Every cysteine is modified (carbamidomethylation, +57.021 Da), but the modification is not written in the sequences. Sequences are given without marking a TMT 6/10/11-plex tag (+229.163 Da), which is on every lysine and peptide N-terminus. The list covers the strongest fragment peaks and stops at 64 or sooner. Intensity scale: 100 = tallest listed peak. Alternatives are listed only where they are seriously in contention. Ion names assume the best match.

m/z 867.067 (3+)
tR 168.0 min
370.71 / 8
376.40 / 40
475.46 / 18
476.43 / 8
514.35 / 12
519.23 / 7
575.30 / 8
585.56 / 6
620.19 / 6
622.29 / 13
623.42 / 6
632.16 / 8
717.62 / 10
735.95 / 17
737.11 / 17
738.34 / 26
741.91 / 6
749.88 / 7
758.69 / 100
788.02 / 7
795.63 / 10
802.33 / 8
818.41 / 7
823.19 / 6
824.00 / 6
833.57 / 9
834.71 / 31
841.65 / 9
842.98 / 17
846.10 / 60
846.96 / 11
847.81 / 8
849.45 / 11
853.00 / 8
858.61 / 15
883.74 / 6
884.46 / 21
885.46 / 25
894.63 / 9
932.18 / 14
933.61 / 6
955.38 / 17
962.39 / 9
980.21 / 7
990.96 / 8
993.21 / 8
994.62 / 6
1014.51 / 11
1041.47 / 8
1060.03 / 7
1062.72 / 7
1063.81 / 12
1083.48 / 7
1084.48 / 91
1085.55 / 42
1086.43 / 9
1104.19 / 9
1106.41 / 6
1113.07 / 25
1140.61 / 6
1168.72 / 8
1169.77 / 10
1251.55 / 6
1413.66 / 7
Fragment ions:
y1 +K	376.40
y2 +V	475.46
y3 +M[Oxidation]	622.29
y5 +FD	884.46
y9	1168.72
y12^2 +PSY	758.69
y13^2 +E	823.19
y16^2 +PDM	994.62
b7	955.38
b8 +E	1084.48
b15^2	858.61
b16^2 +F	932.18
b4-H3PO4	514.35
b9-H3PO4	1083.48
b12-H2O^2	735.95
b15-H2O^2	849.45
b19-H3PO4^2	1063.81
precursor-H3PO4^3	834.71
y3+i	623.42
b8+i	1085.55
What it could be: {"GASS[Phospho]PDMEPSYGGGLFDM[Oxidation]VK": 0.75, "GAS[Phospho]SPDMEPSYGGGLFDM[Oxidation]VK": 0.20}
From protein: Auxilin (Dnajc6, Q80TZ3)
Residues: 33-52
Protein's organism: Mus musculus
Measured neutral mass: 2598.179 Da

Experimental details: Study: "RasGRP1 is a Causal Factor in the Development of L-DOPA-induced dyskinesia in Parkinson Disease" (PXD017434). The sample was taken from Mus musculus. Experimental condition: material: striatum; treatment: L-DOPA; extract: phosphopeptide enrichment (Fe-NTA). enzyme=trypsin. MS instrument: Orbitrap Fusion | fragmentation: CID. Fragments were measured at unit resolution, so match them within 0.5 m/z.